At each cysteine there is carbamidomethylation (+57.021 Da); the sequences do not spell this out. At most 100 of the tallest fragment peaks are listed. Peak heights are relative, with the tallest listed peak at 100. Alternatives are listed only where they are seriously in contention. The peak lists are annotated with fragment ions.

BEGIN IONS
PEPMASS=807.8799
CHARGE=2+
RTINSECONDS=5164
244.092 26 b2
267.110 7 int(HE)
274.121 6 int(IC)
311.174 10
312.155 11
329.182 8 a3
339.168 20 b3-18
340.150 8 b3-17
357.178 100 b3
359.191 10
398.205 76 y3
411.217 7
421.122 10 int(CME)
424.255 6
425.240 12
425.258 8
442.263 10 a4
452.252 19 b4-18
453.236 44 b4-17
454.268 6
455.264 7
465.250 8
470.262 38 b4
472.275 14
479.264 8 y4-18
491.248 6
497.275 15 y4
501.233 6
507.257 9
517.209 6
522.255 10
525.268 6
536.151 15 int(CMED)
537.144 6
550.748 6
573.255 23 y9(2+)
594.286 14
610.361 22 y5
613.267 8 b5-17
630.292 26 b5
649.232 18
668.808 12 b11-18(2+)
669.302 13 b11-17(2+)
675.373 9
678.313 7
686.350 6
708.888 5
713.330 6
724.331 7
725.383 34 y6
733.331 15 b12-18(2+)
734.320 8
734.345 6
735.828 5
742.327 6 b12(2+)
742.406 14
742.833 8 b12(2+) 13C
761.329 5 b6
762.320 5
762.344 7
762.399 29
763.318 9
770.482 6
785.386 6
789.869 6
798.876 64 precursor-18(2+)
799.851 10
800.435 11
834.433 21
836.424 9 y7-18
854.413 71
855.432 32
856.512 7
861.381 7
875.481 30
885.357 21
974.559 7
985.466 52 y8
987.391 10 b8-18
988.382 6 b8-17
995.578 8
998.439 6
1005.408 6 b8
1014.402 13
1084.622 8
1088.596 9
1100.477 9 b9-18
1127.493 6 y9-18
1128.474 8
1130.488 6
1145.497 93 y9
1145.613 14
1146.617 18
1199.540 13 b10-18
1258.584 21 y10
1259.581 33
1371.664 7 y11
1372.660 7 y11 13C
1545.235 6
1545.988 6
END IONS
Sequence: QDIICMEDLVHEI (99%)
Formula: C68H111N17O24S2; Calculated monoisotopic mass: 1613.7429 Da; Precursor mass error: +1.4 ppm; Backbone bonds with an ion: 10 of 12; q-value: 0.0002; Neutral mass: 1613.745 Da

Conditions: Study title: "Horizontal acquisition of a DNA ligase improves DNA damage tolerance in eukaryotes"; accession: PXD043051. Derived from Adineta vaga. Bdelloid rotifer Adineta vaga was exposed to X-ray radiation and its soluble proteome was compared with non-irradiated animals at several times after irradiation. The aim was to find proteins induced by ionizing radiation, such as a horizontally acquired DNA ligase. Conditions of this sample: material: whole animal soluble protein extract. Proteins were subjected to digestion with trypsin. Analysis was carried out on timsTOF Pro.